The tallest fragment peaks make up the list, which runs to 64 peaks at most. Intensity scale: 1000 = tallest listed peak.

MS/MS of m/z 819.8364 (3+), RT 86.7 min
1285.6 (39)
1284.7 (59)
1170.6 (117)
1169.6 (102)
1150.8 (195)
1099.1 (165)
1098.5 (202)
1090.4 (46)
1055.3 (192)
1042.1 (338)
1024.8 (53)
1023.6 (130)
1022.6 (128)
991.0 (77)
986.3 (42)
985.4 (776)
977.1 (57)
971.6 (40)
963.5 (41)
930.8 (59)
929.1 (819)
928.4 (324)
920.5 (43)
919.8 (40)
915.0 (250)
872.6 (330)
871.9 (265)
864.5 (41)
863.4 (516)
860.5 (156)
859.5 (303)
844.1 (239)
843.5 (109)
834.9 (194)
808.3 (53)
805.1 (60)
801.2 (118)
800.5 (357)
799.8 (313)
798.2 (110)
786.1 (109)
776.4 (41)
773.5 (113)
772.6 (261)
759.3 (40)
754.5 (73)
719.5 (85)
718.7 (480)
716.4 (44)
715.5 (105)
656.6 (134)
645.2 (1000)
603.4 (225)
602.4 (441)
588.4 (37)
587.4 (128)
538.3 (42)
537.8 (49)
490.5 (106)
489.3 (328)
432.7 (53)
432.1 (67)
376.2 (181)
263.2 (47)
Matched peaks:
376.2 y1
432.1 b3++
489.3 y2
537.8 b5++
587.4 b1 or b6++
602.4 y3
603.4 y3 iso1
645.2 b7++
715.5 y4
716.4 y4 iso1
718.7 b8++
754.5 y5-H2O
772.6 y5
773.5 y5 iso1
798.2 y12++
800.5 b9++
834.9 b10-NH3++ or b10-H2O++
843.5 b10++
859.5 y6
860.5 y6 iso1
863.4 b3
864.5 b3 iso1
871.9 b11++
928.4 b12++
985.4 b13++
1022.6 y7
1042.1 b14++
1169.6 y8
1284.7 y9
1285.6 y9 iso1
Plausible peptides: {"(tmt)-K(tmt)LYPNVDFYSGIILK(tmt)": "99%"}
Modifications: a TMT 6/10/11-plex tag on the N-terminus, a TMT 6/10/11-plex tag on K1 and a TMT 6/10/11-plex tag on K15
Molecular formula: C110[13C]12H192N21[15N]3O28
Theoretical neutral mass: 2456.4652 Da
Mass error: +9.0 ppm
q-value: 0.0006
Species: Escherichia coli
Neutral mass: 2456.487 Da

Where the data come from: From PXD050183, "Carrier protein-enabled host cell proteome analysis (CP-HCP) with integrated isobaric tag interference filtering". The sample was taken from Escherichia coli. Recorded for this sample: strain: DH5-alpha; material: cell lysate digest; medium: LB broth. Proteins were cut into peptides with trypsin. Fragmentation by CID; spectra measured on Orbitrap Fusion. Fragment tolerance: 0.5 m/z.